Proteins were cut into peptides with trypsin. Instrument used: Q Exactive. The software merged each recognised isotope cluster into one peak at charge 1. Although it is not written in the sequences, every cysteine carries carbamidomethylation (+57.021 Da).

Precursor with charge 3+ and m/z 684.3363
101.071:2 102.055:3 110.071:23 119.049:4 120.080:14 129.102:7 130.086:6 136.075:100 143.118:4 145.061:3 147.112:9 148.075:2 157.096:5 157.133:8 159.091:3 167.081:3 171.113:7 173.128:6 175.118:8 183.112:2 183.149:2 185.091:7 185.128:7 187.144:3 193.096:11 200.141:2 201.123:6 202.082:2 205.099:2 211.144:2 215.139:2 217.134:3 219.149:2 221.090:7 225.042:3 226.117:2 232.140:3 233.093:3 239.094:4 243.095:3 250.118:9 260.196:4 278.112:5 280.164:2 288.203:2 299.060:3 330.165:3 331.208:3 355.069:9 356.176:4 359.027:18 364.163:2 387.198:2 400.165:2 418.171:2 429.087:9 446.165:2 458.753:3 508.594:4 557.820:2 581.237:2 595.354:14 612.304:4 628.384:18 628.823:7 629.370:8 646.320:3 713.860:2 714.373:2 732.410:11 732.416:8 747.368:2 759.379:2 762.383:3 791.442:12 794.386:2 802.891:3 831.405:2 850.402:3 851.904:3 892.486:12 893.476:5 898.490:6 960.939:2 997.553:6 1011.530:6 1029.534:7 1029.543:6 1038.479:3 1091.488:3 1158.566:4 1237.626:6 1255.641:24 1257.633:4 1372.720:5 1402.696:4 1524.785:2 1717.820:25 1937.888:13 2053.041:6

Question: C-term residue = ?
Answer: Arginine (R).

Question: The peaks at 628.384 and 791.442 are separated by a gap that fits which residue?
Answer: With a residue mass of 163.063, tyrosine (Y) matches the gap of 163.058.

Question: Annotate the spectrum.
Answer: 102.055 immonium E, 110.071 immonium H, 120.080 immonium F, 129.102 VG-CO internal, 136.075 immonium Y, 143.118 a2, 145.061 GS internal, 157.096 VG internal, 167.081 PS-H2O internal, 171.113 b2, 173.128 SI-CO internal, 175.118 y1, 183.112 SI-H2O internal, 185.091 PS internal, 193.096 GY-CO internal, 201.123 SI internal, 202.082 SN internal, 221.090 GY internal, 232.140 y2, 278.112 GYG internal, 331.208 y3, 364.163 PEH internal, 628.384 y6, 791.442 y7, 850.402 y16-H2O++, 851.904 b16-H2O++, 892.486 y8, 960.939 y18-NH3++, 1011.530 y9-H2O, 1029.543 y9, 1237.626 y11-H2O, 1255.641 y11, 1402.696 y12, 1717.820 y16, 1937.888 y18

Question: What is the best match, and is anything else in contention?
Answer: IGYGGSNFPEHTYPSIVGR, almost certain

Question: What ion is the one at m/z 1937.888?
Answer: Ion y18 is the peak at m/z 1937.888: the last 18 residues (GYGGSNFPEHTYPSIVGR), charge 1+.

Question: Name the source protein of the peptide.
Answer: Actin-related protein 2 (DASC09_033370, A0AAV5QMI6, Saccharomycopsis crataegensis), residues 18 to 36.

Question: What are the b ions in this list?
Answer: b2.

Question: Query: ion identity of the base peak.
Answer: The identity of the m/z 136.075 peak is immonium Y: the immonium ion of tyrosine.